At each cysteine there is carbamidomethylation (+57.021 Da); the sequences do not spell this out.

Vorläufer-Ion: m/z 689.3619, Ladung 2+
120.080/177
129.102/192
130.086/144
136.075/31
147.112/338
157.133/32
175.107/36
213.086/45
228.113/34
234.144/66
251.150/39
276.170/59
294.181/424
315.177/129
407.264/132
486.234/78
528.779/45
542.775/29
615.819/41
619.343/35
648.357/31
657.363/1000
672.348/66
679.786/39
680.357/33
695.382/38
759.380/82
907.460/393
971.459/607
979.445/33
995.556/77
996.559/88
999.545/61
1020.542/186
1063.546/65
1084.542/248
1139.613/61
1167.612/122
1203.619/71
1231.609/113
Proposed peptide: ASRPLM(ox)SPDIFK
Posterior probability: 99%
Close rivals: none close
Mods: oxidation on M6; Chemical formula: C61H100N16O18S; Calculated monoisotopic mass: 1376.7122 Da; Error: -2.2 ppm; Bonds covered: 6 of 11; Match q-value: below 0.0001; Measured neutral mass: 1376.709 Da
Assigned peaks:
ion	m/z
imm(F)	120.080
y1-H2O	129.102
y1-NH3	130.086
y1	147.112
int(PD)	213.086
y2-H2O	276.170
y2	294.181
b3	315.177
y3	407.264
b9++	486.234
b10++	542.775
y5	619.343
precursor-CH4SO++	657.363
b6	672.348
precursor-H2O++	680.357
b7-CH4SO	695.382
b7	759.380
b9-CH4SO	907.460
b9	971.459
y9-CH4SO	999.545
b10-CH4SO	1020.542
y9	1063.546
b10	1084.542
b11-CH4SO	1167.612
a11	1203.619
b11	1231.609

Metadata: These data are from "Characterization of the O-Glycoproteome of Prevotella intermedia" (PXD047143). organism=Prevotella intermedia ATCC 25611 = DSM 20706. The sample: strain: ATCC 25611. enzyme=trypsin. Instrument | Orbitrap Fusion Lumos.